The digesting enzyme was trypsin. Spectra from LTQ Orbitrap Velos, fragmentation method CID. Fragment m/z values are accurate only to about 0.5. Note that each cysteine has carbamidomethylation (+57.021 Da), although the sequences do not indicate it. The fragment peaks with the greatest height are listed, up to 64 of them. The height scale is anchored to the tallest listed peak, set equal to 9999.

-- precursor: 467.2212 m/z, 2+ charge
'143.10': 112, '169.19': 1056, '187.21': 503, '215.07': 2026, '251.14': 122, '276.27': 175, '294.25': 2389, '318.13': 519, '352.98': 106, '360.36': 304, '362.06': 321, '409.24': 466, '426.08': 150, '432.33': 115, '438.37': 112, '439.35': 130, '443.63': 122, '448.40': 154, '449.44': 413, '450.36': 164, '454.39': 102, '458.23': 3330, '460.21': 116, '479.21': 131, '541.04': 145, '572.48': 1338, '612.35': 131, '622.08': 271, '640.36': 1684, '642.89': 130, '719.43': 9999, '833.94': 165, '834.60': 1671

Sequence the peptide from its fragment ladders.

The 2+ precursor ion, m/z 467.2212, has neutral mass 932.428 Da.

Reading the y ions from the C-terminus, with water plus a proton (19.018) as the start:
y2 294.25: +275.23 = a gap that may be C(+57.02) + D, or F + K/Q, or K/Q + M(+15.99) (this step gives no order)
y3 409.24: +114.99 = D
y4 572.48: +163.24 = Y
y5 719.43: +146.95 = F
y6 834.60: +115.17 = D
Difference between MH+ and the last y ion: 98.84 = V

b series, read from the N-terminus, beginning at a proton (1.007):
b2 215.07: +214.06 = a gap that may be D + V, or L/I + T (this step gives no order)
b3 362.06: +146.99 = F
b5 640.36: +278.30 = a gap that may be D + Y, or F + M, or M + M(+15.99) (this step gives no order)
Interval from the last b ion to the full peptide (MH+ less H2O): 275.06 = a gap that may be C(+57.02) + D, or F + K/Q, or K/Q + M(+15.99) (this step gives no order)

From these steps alone: VDFYD[275.23 Da].

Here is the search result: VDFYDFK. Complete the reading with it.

- FK: calculated 275.163, observed 275.23
The whole peptide comes to 932.428 Da, against 932.428 measured.

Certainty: 0.99
Labelled peaks: {"294.25": "y2", "409.24": "y3", "572.48": "y4", "719.43": "y5", "360.36": "y5 2+", "834.60": "y6", "215.07": "b2", "362.06": "b3", "640.36": "b5", "622.08": "b5-H2O", "187.21": "a2", "458.23": "precursor-H2O 2+"}